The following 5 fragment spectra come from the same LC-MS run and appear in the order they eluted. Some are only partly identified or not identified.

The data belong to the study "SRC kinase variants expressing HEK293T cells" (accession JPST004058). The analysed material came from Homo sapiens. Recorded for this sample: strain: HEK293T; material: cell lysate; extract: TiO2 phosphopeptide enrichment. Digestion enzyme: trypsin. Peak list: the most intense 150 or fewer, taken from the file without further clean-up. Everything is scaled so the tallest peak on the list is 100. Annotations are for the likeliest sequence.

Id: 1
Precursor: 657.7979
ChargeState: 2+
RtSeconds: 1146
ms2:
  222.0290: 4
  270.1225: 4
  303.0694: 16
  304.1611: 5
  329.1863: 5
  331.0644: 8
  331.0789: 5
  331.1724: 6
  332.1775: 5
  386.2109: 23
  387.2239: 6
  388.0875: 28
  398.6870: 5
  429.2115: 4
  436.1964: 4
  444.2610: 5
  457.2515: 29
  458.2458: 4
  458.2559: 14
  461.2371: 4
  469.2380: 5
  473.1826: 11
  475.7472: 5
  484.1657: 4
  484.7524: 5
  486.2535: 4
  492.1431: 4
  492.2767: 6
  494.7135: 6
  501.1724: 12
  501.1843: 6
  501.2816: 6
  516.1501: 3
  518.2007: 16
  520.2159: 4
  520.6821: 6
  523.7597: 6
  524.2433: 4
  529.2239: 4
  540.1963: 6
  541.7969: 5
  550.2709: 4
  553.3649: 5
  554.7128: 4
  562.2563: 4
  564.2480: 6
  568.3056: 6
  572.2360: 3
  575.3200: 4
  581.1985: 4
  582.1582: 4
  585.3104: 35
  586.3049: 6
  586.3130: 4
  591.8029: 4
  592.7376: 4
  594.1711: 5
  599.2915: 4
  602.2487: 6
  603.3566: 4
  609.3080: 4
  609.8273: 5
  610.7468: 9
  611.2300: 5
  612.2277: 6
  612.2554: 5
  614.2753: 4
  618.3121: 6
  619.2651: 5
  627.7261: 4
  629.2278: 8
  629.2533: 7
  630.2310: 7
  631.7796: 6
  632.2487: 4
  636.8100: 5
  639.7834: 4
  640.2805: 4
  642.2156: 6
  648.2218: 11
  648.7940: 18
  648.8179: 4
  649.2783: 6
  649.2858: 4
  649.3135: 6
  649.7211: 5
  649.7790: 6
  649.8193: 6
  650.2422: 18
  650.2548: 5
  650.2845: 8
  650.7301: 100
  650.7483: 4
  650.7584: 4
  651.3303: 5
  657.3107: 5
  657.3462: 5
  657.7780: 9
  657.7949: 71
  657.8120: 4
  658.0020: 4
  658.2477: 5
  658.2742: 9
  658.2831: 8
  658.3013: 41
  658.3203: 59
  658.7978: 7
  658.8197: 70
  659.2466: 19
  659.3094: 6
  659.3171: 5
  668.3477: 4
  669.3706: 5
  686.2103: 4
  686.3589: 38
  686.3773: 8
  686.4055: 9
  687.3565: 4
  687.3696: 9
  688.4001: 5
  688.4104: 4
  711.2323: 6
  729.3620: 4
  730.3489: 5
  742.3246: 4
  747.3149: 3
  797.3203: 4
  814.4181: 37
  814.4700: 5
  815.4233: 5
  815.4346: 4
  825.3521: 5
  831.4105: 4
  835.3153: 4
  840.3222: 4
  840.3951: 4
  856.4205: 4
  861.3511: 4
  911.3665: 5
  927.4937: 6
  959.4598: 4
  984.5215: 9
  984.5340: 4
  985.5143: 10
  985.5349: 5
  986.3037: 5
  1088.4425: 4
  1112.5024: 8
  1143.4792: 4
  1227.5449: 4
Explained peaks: 329.1863 y3 +GPR | 386.2109 y4 +G | 457.2515 y5 +A | 585.3104 y6 +Q | 686.3589 y7 +T | 814.4181 y8 +Q | 927.4937 y9 +L | 984.5215 y10 +G | 1227.5449 y11 +Y(+79.97) | 614.2753 y11²⁺ | 331.0644 b2 +SY(+79.97) | 388.0875 b3 +G | 501.1724 b4 +L | 629.2278 b5 +Q | 668.3477 y7-H2O | 611.2300 b5-H2O | 840.3222 b7-H2O | 911.3665 b8-H2O | 303.0694 a2 | 648.7940 precursor-H2O²⁺ | 649.2858 precursor-NH3²⁺ | 657.7949 precursor²⁺ | 458.2559 y5+i | 586.3130 y6+i | 687.3565 y7+i | 815.4233 y8+i
Peptide candidates:
1) SY(+79.97)GLQTQAGGPR (prob. 98%)

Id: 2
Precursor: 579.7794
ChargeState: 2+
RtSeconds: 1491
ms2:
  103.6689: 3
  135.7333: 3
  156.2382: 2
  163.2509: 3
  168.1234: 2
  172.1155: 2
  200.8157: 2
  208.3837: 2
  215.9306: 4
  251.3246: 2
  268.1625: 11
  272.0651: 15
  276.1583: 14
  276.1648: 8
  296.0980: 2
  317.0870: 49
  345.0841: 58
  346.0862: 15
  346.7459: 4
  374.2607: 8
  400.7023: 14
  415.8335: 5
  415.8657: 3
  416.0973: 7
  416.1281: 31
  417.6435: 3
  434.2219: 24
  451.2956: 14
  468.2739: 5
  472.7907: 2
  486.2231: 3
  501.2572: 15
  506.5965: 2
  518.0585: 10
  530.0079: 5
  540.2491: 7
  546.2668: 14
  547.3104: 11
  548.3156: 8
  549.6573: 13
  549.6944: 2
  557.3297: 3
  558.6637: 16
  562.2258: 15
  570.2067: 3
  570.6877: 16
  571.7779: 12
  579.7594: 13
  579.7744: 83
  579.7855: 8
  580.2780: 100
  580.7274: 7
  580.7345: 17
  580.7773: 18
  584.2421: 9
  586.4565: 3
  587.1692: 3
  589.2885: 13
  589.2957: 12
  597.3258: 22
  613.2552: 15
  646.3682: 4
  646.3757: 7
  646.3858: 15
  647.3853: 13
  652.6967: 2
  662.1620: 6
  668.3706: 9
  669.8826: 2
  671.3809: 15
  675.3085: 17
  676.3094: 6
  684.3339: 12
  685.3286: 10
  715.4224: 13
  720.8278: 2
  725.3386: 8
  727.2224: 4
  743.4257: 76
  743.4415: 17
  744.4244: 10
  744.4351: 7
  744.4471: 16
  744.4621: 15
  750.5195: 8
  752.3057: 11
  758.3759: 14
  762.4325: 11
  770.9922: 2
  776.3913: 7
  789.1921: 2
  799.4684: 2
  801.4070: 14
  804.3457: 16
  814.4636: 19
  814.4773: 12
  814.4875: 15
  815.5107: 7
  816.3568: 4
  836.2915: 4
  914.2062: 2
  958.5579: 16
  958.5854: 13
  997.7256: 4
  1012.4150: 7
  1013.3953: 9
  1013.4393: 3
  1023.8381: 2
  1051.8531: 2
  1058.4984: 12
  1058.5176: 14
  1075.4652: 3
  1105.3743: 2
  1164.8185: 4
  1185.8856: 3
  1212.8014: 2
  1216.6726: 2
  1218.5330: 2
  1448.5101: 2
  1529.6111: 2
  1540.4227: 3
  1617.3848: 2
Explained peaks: 276.1583 y2 +EK | 434.2219 y4 +SA | 547.3104 y5 +I | 646.3757 y6 +V | 743.4257 y7 +P | 814.4636 y8 +A | 345.0841 b2 +TY(+79.97) | 416.1281 b3 +A | 725.3386 b6 +PVI | 317.0870 a2 | 579.7744 precursor²⁺ | 597.3258 int. PVISAE | 346.0862 b2+i | 548.3156 y5+i | 580.2780 precursor²⁺+i | 580.7773 precursor²⁺+2i | 744.4244 y7+i | 744.4351 y7+i
Peptide candidates:
1) TY(+79.97)APVISAEK (prob. 98%)

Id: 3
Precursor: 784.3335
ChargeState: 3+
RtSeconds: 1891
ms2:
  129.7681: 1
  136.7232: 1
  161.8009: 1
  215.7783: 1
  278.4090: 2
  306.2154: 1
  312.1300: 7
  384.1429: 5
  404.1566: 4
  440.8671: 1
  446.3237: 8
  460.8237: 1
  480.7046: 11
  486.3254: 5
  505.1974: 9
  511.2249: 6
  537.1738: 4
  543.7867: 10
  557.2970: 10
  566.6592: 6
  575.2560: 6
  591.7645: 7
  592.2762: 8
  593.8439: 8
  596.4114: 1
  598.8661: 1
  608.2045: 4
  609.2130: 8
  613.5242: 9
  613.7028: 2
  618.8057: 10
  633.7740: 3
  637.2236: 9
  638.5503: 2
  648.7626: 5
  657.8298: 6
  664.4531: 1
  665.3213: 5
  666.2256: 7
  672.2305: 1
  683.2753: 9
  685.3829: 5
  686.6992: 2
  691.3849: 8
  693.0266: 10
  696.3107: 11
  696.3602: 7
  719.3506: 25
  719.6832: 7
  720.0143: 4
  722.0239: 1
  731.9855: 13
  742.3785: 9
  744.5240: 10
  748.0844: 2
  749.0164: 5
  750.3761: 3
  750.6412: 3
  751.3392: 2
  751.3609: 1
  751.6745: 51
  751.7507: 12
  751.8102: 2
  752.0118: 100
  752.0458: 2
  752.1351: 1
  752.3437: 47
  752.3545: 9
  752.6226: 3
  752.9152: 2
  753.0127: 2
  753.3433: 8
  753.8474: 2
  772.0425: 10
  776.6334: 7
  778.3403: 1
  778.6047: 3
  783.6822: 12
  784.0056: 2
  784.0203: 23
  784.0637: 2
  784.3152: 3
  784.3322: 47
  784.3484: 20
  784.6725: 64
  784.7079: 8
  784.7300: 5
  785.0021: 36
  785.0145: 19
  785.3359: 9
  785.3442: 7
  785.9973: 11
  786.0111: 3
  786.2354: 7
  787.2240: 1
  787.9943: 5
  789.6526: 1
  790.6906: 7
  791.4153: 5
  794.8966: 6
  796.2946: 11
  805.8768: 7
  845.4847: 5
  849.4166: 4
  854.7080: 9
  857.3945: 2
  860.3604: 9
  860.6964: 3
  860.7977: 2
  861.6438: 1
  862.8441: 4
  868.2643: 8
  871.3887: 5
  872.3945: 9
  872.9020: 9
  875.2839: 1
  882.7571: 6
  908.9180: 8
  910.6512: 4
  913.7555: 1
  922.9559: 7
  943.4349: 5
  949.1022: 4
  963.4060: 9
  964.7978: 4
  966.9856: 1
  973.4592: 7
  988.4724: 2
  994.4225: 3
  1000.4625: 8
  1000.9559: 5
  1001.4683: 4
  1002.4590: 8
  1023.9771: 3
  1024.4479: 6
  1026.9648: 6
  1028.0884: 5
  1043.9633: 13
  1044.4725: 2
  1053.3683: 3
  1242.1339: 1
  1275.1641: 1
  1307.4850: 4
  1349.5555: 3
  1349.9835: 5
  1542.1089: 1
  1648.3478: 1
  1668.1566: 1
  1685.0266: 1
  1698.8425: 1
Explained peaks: 591.7645 y10²⁺ | 872.3945 y15²⁺ | 943.4349 y17²⁺ +AA | 1000.4625 y19²⁺ +GG | 1043.9633 y20²⁺ +S | 696.3107 y20³⁺ | 537.1738 b6 | 608.2045 b7 +A | 685.3829 y6-H3PO4 | 794.8966 y14-H3PO4²⁺ | 922.9559 y18-H3PO4²⁺ | 751.6745 precursor-H3PO4³⁺ | 778.3403 precursor-H2O³⁺ | 784.3322 precursor³⁺ | 752.0118 precursor-H3PO4³⁺+i | 752.3437 precursor-H3PO4³⁺+2i | 784.6725 precursor³⁺+i | 785.0021 precursor³⁺+2i | 785.3359 precursor³⁺+3i | 872.9020 y15²⁺+i | 1000.9559 y19²⁺+i | 1044.4725 y20²⁺+i
Peptide candidates:
1) S(+79.97)PSGGAAGPLLT(+79.97)PSQSLDGS(+79.97)RR (prob. 35%)
2) S(+79.97)PSGGAAGPLLT(+79.97)PSQS(+79.97)LDGSRR (prob. 25%)
3) S(+79.97)PSGGAAGPLLT(+79.97)PS(+79.97)QSLDGSRR (prob. 15%)
4) none of these (prob. 25%)
Positional isomers that this scan does not fully resolve.

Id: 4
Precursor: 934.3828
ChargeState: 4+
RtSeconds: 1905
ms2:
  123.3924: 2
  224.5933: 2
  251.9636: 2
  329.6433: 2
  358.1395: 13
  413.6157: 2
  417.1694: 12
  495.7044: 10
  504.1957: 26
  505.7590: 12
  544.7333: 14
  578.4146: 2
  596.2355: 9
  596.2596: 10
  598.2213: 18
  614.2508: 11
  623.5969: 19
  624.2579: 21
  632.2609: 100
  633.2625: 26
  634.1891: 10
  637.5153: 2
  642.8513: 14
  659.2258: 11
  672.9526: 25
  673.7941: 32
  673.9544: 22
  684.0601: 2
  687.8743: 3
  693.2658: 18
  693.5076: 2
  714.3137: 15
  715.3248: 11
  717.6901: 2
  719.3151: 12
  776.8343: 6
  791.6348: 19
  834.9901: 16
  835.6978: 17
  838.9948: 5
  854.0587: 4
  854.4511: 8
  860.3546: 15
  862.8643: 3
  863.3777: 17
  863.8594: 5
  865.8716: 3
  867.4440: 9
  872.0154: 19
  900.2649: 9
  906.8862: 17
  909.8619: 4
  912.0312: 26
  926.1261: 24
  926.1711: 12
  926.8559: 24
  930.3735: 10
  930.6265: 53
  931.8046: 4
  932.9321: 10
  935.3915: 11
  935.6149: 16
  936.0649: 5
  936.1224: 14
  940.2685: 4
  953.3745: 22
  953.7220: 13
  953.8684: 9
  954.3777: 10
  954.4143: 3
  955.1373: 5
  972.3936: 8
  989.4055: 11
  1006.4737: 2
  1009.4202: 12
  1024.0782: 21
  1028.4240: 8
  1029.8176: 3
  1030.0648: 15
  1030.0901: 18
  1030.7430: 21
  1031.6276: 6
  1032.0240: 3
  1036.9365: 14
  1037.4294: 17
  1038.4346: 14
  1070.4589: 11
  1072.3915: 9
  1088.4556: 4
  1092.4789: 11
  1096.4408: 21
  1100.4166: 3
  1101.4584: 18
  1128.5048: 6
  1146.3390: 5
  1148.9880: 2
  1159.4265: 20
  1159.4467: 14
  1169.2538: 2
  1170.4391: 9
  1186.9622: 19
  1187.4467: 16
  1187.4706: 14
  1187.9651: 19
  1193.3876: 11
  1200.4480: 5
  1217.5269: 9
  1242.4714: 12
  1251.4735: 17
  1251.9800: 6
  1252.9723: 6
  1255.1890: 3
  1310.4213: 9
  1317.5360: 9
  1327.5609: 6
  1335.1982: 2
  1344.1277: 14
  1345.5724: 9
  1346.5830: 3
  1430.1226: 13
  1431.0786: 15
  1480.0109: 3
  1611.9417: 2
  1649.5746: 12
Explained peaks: 505.7590 y10²⁺ | 719.3151 y13²⁺ +PY(+79.97)S | 776.8343 y14²⁺ +D | 862.8643 y16²⁺ +GD | 623.5969 y18³⁺ +GS | 1036.9365 y20²⁺ +GF | 1186.9622 y22²⁺ +GY(+79.97) | 791.6348 y22³⁺ | 1251.4735 y23²⁺ +E | 953.3745 y26³⁺ +EVQ | 417.1694 b5 | 504.1957 b6 +S | 632.2609 b7 +Q | 1028.4240 y20-NH3²⁺ | 1242.4714 y23-H2O²⁺ | 614.2508 b7-H2O | 633.2625 b7+i | 1037.4294 y20²⁺+i | 1187.4706 y22²⁺+i | 1187.9651 y22²⁺+2i | 1251.9800 y23²⁺+i
Peptide candidates:
1) QGSGSSQPM(+15.99)EVQEGY(+79.97)GFGSGDDPY(+79.97)SSAEPHVSGVK at M+1 (prob. 35%)
2) none of these (prob. 65%)

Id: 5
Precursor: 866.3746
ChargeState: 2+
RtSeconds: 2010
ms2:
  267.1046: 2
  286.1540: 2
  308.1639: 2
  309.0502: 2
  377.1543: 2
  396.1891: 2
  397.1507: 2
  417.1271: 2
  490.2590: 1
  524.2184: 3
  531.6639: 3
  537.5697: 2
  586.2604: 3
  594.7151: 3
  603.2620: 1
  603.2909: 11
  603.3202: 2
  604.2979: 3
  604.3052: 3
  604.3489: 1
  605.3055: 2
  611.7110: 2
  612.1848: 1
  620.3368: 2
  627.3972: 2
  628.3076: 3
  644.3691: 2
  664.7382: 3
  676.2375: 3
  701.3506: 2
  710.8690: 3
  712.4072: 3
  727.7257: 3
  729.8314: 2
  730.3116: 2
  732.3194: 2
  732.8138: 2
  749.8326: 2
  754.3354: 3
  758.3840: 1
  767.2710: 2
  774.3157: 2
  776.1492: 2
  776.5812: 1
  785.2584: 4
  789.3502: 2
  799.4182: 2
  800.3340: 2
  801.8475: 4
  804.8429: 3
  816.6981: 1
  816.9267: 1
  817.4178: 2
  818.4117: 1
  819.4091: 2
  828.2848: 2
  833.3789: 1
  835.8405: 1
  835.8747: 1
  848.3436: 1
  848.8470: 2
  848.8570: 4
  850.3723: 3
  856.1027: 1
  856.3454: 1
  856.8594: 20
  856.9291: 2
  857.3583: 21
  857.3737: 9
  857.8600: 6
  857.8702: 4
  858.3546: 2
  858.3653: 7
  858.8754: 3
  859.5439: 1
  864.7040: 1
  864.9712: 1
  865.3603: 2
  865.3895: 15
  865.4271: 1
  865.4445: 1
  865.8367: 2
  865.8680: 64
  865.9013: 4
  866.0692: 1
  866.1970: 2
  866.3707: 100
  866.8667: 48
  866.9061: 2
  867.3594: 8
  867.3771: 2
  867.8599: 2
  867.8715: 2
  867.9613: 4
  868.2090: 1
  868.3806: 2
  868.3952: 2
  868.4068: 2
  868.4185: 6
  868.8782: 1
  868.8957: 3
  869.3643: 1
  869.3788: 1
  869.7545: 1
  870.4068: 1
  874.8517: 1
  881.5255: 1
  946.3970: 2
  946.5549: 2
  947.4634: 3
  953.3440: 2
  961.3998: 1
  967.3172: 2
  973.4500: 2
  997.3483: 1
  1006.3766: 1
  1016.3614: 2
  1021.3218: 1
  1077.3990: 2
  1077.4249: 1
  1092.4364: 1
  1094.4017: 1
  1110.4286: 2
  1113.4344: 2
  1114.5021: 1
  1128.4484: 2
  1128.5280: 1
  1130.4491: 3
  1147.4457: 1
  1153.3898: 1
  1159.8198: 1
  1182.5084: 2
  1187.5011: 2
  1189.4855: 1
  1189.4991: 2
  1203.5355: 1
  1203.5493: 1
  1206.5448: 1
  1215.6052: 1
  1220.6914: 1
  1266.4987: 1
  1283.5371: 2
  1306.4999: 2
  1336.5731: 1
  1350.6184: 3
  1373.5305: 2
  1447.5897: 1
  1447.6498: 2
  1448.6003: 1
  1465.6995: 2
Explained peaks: 603.2909 y5 | 817.4178 y7 +TL | 1189.4991 y9 +Y(+79.97)E | 1336.5731 y10 +F | 732.8138 y11²⁺ +Q | 267.1046 b2 +EH | 785.2584 b5 +QFY(+79.97) | 1128.4484 b8 +ETL | 586.2604 y5-NH3 | 799.4182 y7-H2O | 1447.5897 y11-NH3 | 377.1543 b3-H2O | 524.2184 b4-H2O | 997.3483 b7-H2O | 1110.4286 b8-H2O | 856.8594 precursor-H2O²⁺ | 865.8680 precursor²⁺ | 604.2979 y5+i | 605.3055 y5+2i | 857.3583 precursor-H2O²⁺+i | 857.8600 precursor-H2O²⁺+2i | 858.3546 precursor-H2O²⁺+3i | 858.3653 precursor-H2O²⁺+3i | 1448.6003 y11-NH3+i
Peptide candidates:
1) EHQFY(+79.97)ETLPAEMR at M+1 (prob. 50%)
2) none of these (prob. 50%)